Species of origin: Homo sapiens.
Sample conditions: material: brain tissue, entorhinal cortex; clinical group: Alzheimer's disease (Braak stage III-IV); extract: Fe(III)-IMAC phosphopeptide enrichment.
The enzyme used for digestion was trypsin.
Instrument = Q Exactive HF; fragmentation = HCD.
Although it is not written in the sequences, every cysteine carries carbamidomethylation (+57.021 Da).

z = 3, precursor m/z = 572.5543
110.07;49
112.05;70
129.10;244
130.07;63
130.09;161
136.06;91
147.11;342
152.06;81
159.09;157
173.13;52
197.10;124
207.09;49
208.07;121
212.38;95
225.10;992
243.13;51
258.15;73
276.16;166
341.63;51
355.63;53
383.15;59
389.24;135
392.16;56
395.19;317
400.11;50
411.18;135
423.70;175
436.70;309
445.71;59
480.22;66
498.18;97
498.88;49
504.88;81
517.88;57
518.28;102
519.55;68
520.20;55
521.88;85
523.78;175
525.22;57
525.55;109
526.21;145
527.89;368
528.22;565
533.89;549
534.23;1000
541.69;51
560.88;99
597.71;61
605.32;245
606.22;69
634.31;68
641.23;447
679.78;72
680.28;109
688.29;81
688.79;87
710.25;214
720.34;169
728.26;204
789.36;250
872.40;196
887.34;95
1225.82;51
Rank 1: SHWDDSTS[Phospho]DSELEK
Probability correct: 99%
Modified residues: phosphorylation on S8
Elemental formula: C67H99N18O33P
Share of listed intensity explained: 47%
Bonds covered: 12 of 13
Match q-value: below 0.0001
Organism: Homo sapiens
Peak labels: 110.07 (immonium H); 129.10 (y1-H2O); 130.09 (y1-NH3); 147.11 (y1); 159.09 (immonium W); 197.10 (a2); 207.09 (b2-H2O); 225.10 (b2); 243.13 (EL internal); 258.15 (y2-H2O); 276.16 (y2); 355.63 (b6-H2O++); 389.24 (y3); 395.19 (y7-H3PO4++); 411.18 (b3); 445.71 (y8-H3PO4++); 518.28 (y4); 526.21 (b4); 605.32 (y5); 641.23 (b5); 710.25 (b6-H2O); 720.34 (y6); 728.26 (b6); 789.36 (y7-H3PO4); 887.34 (y7)